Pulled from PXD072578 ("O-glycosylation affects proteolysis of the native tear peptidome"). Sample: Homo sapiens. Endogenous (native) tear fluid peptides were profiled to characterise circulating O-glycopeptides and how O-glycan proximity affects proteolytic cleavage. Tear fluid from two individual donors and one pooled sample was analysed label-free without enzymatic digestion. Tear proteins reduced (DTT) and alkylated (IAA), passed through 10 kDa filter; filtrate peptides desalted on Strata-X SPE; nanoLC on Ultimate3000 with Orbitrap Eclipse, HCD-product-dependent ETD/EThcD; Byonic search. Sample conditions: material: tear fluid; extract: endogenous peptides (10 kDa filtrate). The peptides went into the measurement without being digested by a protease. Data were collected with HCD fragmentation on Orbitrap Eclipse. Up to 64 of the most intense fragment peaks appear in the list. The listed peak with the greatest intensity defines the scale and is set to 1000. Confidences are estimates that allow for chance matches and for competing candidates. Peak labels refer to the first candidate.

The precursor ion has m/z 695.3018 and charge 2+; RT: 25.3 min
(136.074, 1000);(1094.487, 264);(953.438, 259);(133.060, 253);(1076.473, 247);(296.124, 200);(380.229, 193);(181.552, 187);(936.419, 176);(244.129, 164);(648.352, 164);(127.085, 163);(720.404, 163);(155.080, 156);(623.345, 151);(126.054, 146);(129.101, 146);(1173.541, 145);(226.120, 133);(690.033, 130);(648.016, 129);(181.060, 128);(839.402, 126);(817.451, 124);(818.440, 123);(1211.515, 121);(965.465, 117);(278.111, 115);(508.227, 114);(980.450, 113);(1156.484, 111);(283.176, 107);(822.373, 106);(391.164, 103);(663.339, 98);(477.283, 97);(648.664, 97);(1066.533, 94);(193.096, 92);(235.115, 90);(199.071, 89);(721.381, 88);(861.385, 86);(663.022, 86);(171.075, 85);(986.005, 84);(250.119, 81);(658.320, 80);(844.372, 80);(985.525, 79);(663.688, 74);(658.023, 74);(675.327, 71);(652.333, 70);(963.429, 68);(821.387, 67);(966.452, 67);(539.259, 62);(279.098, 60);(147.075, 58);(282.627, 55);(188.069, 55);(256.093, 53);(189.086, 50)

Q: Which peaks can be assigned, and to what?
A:
y1: 133.060
y2: 296.124
y7: 839.402
y8: 953.438
y10: 1173.541
b9: 980.450
b10: 1094.487
y2-H2O: 278.111
y2-NH3: 279.098
y7-H2O: 821.387
y7-NH3: 822.373
y8-NH3: 936.419
y10-NH3: 1156.484
b2-H2O: 199.071
b3-H2O: 256.093
b8-H2O: 861.385
b9-NH3: 963.429
b10-H2O: 1076.473
a2: 189.086
imm Y: 136.074

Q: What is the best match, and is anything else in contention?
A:
#1 ESGYNTRATNYN - 0.99

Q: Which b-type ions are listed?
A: b9 and b10.